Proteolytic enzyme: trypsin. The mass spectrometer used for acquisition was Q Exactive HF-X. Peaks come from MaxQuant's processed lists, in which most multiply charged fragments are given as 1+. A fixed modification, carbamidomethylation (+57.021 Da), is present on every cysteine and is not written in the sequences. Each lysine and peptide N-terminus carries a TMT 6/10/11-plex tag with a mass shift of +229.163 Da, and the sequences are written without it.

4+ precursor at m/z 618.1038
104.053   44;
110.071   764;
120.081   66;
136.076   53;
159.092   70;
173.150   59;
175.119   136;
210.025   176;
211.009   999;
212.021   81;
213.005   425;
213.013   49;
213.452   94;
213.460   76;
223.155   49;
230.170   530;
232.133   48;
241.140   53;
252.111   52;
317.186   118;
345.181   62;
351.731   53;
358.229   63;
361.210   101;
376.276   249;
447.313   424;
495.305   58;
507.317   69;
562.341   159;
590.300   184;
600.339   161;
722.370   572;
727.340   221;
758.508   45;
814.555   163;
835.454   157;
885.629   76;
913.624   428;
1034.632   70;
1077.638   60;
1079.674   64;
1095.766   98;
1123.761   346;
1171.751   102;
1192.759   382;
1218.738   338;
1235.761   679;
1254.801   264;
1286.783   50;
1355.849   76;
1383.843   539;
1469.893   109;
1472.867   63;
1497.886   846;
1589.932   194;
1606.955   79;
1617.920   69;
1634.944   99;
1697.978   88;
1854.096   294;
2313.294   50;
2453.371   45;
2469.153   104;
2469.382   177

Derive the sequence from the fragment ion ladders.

Precursor at m/z 618.1038 and 4+, hence neutral mass 2468.386 Da.

The y series goes from the C-terminus, and its starting value is water plus a proton (19.018):
y1 376.276: +357.258 = K(+229.16)
y2 447.313: +71.037 = A
y3 562.341: +115.028 = D
y4 722.370: +160.029 = C(+57.02)
y5 835.454: +113.084 = L/I
Step from the last y ion to MH+: 1633.94 = an unread stretch

b ladder, read from the N-terminal end, beginning with a proton (1.007):
b1 358.229: +357.222 = Q with the terminal +229.16
b3 814.555: +456.326 = possibly K(+229.16) + V
b4 913.624: +99.069 = V
b6 1123.761: +210.137 = possibly L/I + P
b7 1254.801: +131.040 = M
b8 1383.843: +129.042 = E
b9 1497.886: +114.043 = N
b10 1634.944: +137.058 = H

Putting the steps together: Q<gap 456.326>V<gap 210.137>MENHLCDAK. This is not a full sequence. Mass does not tell L from I, so L stands for either.

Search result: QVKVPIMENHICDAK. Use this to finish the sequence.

Gap 456.326 -> VK[TMT6plex] (456.326)
Gap 210.137 -> PI (210.137)
Whole peptide: calculated 2468.385 Da, measured 2468.386.

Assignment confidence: 99%
Matched peaks: 376.276 (y1 +K), 447.313 (y2 +A), 562.341 (y3 +D), 722.370 (y4 +C), 835.454 (y5 +I), 358.229 (b1 +Q), 814.555 (b3 +VK), 913.624 (b4 +V), 1123.761 (b6 +PI), 1254.801 (b7 +M), 1383.843 (b8 +E), 1497.886 (b9 +N), 1634.944 (b10 +H), 1617.920 (b10-NH3), 885.629 (a4), 1095.766 (a6), 1355.849 (a8), 1469.893 (a9), 1606.955 (a10), 2469.382 (precursor), 252.111 (internal NH), 104.053 (immonium M), 110.071 (immonium H), 230.170 (whole tag)